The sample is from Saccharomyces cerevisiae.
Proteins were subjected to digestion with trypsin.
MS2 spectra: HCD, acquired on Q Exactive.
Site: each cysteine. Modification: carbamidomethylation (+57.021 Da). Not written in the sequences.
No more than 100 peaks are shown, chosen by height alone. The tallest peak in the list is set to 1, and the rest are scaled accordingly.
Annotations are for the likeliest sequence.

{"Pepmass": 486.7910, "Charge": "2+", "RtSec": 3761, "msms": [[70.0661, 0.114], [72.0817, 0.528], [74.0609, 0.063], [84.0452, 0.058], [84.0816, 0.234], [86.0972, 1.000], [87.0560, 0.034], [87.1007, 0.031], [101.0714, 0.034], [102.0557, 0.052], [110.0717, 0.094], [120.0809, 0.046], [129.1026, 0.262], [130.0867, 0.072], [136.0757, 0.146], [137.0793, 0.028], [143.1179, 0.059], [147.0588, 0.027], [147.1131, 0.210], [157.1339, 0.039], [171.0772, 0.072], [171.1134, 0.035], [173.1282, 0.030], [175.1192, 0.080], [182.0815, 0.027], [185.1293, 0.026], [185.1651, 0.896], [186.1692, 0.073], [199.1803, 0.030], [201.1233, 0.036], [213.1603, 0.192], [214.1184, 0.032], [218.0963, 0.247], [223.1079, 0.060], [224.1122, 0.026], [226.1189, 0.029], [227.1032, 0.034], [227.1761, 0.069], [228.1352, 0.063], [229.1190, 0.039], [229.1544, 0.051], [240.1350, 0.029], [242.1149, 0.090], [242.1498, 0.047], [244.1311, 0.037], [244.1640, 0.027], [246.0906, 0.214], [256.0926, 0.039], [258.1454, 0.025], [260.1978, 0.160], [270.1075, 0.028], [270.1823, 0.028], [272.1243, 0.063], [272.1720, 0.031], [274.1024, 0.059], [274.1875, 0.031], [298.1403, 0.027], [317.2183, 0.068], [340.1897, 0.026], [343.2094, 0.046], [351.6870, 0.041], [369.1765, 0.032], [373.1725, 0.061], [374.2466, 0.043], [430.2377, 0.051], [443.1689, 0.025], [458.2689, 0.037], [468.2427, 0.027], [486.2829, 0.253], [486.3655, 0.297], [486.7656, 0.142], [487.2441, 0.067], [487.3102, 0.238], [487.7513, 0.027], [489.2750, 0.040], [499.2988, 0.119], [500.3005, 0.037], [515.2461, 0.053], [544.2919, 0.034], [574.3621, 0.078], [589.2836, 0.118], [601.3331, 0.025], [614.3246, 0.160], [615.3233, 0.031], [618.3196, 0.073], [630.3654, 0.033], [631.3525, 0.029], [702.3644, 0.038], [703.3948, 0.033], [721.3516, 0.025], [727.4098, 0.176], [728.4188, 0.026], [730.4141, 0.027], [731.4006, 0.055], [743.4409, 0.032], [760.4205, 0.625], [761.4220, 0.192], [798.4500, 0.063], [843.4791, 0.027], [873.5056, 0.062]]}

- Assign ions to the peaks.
  y1: 147.11
y3: 317.22
y6: 574.36
y7: 703.39
y8: 760.42
y9: 873.51
b2: 213.16
b3: 270.18
y1-18: 129.10
y1-17: 130.09
y2-17: 229.15
a2: 185.17
int(IG-28): 143.12
int(IG): 171.11
int(GVA): 228.14
int(TGV-18): 240.14
int(TGV): 258.15
V immonium: 72.08
T immonium: 74.06
E-18 immonium: 84.05
K-17 immonium: 84.08
L/I immonium: 86.10
E immonium: 102.06
L/I immonium iso1: 87.10
a2 iso1: 186.17
y8 iso1: 761.42

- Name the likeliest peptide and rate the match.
  VIGETGVAVK
Probability: 0.98
Other candidates: n/a

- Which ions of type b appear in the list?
  b2 and b3.

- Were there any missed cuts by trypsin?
  Count: 0.

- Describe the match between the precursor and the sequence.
  A theoretical m/z of 486.7898 puts the error at +2.4 ppm.